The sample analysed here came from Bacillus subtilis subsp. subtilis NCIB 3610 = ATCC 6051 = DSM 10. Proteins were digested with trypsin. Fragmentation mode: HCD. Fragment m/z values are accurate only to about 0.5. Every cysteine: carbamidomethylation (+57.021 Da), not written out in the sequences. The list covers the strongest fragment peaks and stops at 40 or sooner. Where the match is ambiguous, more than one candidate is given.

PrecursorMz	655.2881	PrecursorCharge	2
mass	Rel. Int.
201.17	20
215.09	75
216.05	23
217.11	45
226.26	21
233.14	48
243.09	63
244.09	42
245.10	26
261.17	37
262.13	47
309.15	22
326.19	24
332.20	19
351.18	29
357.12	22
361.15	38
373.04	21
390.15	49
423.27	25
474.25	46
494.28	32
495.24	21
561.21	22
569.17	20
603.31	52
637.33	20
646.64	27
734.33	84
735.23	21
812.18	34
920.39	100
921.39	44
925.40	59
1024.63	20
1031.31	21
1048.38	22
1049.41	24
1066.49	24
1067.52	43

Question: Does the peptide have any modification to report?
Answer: Yes, the following: oxidation on M1.

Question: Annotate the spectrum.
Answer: 262.13 b2, 361.15 y3, 373.04 b3-NH3, 390.15 b3, 474.25 y4, 603.31 y5, 734.33 y6, 735.23 y6 isotope, 920.39 y7, 921.39 y7 isotope, 1048.38 y8

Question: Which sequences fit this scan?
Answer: M(+15.99)NQWMELADR - confident, 99%

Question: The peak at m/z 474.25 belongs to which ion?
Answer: For m/z 474.25, the assignment is y4: the last 4 residues (LADR), charge 1+.

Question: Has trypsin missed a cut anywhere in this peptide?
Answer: No, none.